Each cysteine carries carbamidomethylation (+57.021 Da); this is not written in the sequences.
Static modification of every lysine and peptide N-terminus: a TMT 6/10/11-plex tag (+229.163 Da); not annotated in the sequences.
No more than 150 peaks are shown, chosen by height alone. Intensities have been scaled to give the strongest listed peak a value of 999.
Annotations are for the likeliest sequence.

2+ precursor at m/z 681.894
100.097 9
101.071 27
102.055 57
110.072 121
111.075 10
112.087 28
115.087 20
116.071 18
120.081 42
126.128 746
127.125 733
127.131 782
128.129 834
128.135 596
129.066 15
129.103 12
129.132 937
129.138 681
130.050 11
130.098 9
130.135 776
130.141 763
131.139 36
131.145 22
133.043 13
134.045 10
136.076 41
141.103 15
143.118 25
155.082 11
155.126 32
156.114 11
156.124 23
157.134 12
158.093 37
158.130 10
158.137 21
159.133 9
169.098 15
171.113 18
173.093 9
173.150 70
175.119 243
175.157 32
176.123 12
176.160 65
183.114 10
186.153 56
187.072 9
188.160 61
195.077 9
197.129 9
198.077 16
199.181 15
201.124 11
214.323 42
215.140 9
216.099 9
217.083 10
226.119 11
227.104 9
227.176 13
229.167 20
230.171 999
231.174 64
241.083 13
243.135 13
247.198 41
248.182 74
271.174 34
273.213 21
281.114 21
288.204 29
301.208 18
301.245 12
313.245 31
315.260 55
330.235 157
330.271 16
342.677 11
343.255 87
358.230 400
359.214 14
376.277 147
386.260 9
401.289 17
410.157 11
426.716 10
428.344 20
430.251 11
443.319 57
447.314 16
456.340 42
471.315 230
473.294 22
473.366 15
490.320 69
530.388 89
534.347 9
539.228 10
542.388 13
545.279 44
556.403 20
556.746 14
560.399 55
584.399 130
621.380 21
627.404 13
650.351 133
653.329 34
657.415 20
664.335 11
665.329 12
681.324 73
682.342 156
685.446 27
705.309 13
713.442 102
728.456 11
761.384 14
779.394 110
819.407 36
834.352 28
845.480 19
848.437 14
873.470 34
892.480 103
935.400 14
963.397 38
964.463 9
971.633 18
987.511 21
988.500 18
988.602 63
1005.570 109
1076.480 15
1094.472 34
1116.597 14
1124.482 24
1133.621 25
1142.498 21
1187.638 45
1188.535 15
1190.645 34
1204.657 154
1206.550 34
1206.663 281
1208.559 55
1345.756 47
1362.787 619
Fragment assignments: y1 +K at 376.28, y2 +N at 490.32, y3 +C at 650.35, y4 +E at 779.39, y5 +L at 892.48, y6 +L at 1005.57, b1 +Q at 358.23, b2 +L at 471.32, b3 +L at 584.40, b4 +E at 713.44, b5 +C at 873.47, b6 +N at 987.51, y2-NH3 at 473.29, y4-H2O at 761.38, a1 at 330.24, a2 at 443.32, a3 at 556.40, a4 at 685.45, a5 at 845.48, p at 1362.79, Imm-Q at 101.07, Imm-E at 102.06, Imm-C(cam) at 133.04, intact tag at 230.17, reporter ion at 126.13, reporter ion at 127.13, reporter ion at 127.13, reporter ion at 128.13, reporter ion at 128.14, reporter ion at 129.13, reporter ion at 129.14, reporter ion at 130.14, reporter ion at 130.14, reporter ion at 131.14, reporter ion at 131.15, intact tag iso1 at 231.17
Interpretation: QLLECNK, 0.99
Modified residues: only the fixed ones
Monoisotopic mass: 1361.7743 Da
Share of listed intensity explained: 75%
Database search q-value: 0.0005
Stretches of unproven order: none

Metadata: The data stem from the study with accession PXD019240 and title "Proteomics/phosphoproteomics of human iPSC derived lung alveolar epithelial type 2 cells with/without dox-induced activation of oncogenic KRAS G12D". The sample was taken from Homo sapiens. Sample details: strain: iPSC line with NKX2-1 GFP and SFTPC tdTomato reporters; material: iPSC-derived alveolar epithelial type 2 cells; genotype: doxycycline-inducible KRAS G12D in AAVS1; extract: whole proteome; tmt mix: doxycycline vs vehicle. Digested with trypsin. What were the spectra measured on? Q Exactive HF-X. The peak lists were processed by MaxQuant, which moves fragments of known charge to their 1+ m/z.